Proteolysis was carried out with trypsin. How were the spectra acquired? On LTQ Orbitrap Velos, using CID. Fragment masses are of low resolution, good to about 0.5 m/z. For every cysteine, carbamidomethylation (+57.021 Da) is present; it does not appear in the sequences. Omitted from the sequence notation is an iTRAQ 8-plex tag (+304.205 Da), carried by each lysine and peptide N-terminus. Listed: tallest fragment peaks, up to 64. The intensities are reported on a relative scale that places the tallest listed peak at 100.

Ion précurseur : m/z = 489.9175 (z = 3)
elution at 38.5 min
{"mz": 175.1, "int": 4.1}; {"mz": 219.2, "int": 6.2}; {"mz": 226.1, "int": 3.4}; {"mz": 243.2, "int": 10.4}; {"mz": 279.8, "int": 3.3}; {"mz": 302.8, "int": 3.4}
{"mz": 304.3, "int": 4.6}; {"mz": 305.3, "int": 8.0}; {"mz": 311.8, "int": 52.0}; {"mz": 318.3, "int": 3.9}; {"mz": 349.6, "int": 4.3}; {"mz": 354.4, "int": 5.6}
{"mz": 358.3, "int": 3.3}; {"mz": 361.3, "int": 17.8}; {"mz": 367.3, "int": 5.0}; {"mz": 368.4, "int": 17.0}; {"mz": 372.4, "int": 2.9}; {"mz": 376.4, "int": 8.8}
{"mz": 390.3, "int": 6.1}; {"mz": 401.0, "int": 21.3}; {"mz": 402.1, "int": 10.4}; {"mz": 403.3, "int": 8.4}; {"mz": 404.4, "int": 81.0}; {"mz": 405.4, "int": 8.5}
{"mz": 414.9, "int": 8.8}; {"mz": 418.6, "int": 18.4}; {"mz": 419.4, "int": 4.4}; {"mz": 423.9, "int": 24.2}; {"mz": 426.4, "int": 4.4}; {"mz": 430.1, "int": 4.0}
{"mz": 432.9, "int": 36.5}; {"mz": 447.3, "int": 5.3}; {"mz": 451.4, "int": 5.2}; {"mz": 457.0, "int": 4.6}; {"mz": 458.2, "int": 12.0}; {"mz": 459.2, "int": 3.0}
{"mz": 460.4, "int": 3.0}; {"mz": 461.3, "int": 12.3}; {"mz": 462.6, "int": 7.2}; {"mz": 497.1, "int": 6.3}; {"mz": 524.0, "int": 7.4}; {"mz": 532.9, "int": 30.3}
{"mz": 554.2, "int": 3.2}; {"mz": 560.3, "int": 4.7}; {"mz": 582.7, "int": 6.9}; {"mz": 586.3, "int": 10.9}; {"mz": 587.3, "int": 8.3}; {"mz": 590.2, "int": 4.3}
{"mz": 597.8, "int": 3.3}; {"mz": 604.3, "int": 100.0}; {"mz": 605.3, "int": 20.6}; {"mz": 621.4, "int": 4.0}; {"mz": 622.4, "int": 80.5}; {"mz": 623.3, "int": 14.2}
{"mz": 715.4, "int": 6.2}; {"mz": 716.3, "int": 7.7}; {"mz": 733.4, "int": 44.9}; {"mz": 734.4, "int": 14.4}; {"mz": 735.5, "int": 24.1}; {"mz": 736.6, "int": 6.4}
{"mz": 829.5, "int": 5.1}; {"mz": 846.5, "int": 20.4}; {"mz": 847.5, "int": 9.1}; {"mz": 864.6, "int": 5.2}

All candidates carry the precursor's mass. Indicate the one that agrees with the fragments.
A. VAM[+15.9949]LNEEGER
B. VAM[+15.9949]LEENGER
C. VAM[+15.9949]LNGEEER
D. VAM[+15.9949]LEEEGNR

B: VAM[+15.9949]LEENGER. Matched b and y ion counts: 12 for A, 15 for B, 12 for C and 13 for D.

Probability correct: 99%
Matched peaks:
mz,ion
304.3,y2
361.3,y3
604.3,y5
302.8,y5 2+
733.4,y6
367.3,y6 2+
532.9,y9 2+
404.4,b1
622.4,b3
311.8,b3 2+
735.5,b4
368.4,b4 2+
864.6,b5
432.9,b5 2+
458.2,y4-NH3
586.3,y5-H2O
715.4,y6-H2O
716.3,y6-NH3
414.9,y7-H2O 2+
376.4,a1
447.3,a2
423.9,y7 2+ or b5-H2O 2+
846.5,y7 or b5-H2O
405.4,b1 M+1
459.2,y4-NH3 M+1
605.3,y5 M+1
623.3,b3 M+1
734.4,y6 M+1
736.6,b4 M+1